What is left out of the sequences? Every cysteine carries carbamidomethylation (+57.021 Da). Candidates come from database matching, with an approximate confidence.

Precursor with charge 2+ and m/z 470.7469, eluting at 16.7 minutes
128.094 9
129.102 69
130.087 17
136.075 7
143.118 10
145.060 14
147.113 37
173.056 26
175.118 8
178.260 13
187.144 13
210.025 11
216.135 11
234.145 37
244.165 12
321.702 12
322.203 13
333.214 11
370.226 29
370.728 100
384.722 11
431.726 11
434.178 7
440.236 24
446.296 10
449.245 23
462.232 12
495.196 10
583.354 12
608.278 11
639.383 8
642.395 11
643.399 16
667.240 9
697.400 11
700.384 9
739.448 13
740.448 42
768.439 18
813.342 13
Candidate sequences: {"(carb)-EANHLVSK": "85%"}
Modified residues: carbamylation on the N-terminus
Molecular formula: C39H65N13O14
Calculated mass: 939.4774 Da
Precursor mass error: +2.0 ppm
Share of listed intensity explained: 43%
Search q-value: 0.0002
From protein: Cytochrome P450 1A2 (Cyp1a2, P00186)
Measured neutral mass: 939.479 Da
Matched peaks: 129.102 -> y1-H2O, 147.113 -> y1, 234.145 -> y2, 173.056 -> b1, 768.439 -> y7, 130.087 -> y1-NH3, 145.060 -> a1, 462.232 -> p-NH3^2+, 583.354 -> y5, 384.722 -> y7^2+, 333.214 -> y3, 216.135 -> y2-H2O, 697.400 -> y6, 608.278 -> b5, 495.196 -> b4, 446.296 -> y4

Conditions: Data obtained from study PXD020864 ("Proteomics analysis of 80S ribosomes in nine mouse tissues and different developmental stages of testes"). Derived from Mus musculus. Protease for the digest: trypsin. Acquisition details: instrument Orbitrap Fusion Lumos, fragmentation HCD.